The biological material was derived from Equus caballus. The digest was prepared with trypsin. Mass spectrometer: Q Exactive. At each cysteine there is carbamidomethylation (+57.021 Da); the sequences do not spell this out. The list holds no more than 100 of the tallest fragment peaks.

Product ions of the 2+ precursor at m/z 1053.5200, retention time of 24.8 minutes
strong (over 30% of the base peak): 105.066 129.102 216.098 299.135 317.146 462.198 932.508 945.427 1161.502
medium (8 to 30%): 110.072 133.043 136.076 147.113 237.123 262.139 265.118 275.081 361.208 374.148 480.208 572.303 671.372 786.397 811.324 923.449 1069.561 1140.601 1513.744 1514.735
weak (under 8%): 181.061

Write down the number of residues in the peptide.
A total of 19 residues.

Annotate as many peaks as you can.
147.113 [y1], 262.139 [y2], 361.208 [y3], 932.508 [y9], 1069.561 [y10], 1140.601 [y11], 1513.744 [y14], 216.098 [b2], 317.146 [b3], 480.208 [b4], 129.102 [y1-H2O], 299.135 [b3-H2O], 462.198 [b4-H2O], 237.123 [internal TY-CO], 265.118 [internal TY], 275.081 [internal CN], 374.148 [internal CNV], 572.303 [internal PASSTK], 110.072 [H immonium], 133.043 [C(cam) immonium], 136.076 [Y immonium], 1514.735 [y14 iso1]

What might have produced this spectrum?
SQTYICNVAHPASSTKVDK
Certainty: confident, 99%
Alternative assignments: none close